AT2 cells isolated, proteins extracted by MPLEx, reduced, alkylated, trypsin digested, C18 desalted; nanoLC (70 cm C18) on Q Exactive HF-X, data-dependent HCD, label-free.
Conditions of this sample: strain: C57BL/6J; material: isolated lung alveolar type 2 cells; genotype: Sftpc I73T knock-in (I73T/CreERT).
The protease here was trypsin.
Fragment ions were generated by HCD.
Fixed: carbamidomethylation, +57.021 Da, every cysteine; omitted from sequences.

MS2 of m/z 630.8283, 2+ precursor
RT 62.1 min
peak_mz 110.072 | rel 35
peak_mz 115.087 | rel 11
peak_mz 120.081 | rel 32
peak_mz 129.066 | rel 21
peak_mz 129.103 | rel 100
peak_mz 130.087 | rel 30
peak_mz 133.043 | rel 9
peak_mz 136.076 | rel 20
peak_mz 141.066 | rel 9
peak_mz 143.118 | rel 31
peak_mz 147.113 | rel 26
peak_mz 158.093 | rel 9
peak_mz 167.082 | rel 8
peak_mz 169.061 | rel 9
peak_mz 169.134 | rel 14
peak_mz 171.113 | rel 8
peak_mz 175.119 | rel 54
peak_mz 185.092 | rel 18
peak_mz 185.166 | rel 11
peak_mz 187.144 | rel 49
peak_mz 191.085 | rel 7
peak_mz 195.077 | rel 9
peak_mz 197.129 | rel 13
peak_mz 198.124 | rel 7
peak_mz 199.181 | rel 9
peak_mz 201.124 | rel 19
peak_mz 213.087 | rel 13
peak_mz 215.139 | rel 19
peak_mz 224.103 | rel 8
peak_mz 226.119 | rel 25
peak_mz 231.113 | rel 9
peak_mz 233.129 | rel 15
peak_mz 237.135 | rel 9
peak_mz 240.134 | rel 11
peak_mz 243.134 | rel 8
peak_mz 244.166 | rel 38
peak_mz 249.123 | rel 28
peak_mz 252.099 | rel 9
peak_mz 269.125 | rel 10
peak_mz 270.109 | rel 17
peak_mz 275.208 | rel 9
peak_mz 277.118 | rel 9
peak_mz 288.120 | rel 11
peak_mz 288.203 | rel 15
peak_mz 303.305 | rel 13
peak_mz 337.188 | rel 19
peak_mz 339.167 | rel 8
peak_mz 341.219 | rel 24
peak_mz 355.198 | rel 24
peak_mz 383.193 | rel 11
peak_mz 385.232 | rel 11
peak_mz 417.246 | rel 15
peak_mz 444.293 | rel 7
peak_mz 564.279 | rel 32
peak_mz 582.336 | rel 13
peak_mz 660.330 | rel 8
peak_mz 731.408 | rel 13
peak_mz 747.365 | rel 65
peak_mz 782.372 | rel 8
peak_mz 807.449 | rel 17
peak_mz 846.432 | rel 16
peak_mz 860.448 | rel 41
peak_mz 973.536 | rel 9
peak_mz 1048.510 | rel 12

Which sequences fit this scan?
EGTILSQDELR
Estimated probability: 99%

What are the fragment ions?
y(6) = 747.365 | y(1) = 175.119 | y(7) = 860.448 | b(3)-H2O = 270.109 | y(2) = 288.203 | y(3) = 417.246 | b(3) = 288.120 | b(4)-H2O = 383.193 | y(8) = 973.536 | b(2)-H2O = 169.061 | y(1)-NH3 = 158.093 | y(5) = 660.330